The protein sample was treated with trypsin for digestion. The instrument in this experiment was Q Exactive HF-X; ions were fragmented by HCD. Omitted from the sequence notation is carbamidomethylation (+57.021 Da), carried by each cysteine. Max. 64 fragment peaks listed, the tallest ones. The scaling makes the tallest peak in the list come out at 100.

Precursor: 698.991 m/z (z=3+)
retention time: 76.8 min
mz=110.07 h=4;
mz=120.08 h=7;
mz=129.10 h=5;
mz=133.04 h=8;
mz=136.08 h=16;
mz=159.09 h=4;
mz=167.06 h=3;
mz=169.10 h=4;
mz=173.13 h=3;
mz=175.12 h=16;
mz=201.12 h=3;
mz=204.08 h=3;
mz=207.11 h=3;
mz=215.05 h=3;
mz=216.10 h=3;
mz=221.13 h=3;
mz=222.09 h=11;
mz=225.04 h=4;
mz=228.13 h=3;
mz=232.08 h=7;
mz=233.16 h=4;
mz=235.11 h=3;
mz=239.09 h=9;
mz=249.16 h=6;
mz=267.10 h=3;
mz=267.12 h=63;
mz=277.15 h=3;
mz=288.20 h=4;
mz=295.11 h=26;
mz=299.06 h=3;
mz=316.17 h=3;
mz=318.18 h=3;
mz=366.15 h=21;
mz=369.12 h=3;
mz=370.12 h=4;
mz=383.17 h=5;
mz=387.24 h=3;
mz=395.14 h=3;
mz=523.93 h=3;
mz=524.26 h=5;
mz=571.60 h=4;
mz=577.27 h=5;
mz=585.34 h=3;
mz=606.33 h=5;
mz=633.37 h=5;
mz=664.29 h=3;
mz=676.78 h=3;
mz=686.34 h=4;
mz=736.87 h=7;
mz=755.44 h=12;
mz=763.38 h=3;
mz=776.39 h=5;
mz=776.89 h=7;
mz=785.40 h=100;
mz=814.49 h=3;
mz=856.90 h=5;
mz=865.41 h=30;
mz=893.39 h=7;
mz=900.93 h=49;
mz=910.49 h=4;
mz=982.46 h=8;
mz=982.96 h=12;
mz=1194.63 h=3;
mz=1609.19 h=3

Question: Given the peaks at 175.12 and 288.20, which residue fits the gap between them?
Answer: With a residue mass of 113.08, leucine or isoleucine (L/I) matches the gap of 113.08.

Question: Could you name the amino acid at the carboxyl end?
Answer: It is arginine (R).

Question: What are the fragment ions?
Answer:
175.12  y1
288.20  y2
633.37  y5
606.33  y10 2+
686.34  y11 2+
736.87  y12 2+
785.40  y13 2+
865.41  y14 2+
577.27  y14 3+
900.93  y15 2+
982.46  y16 2+
295.11  b2
366.15  b3
1194.63  y10-NH3
776.39  y13-H2O 2+
776.89  y13-NH3 2+
856.90  y14-NH3 2+
267.12  a2
204.08  int AC-CO
207.11  int YA-CO
232.08  int AC
235.11  int YA
395.14  int YAC
120.08  imm. F
133.04  imm. C(cam)
136.08  imm. Y
982.96  y16 2+ M+1

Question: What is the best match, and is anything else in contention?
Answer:
1) MYACPTCSTSFRPTFIR (0.99)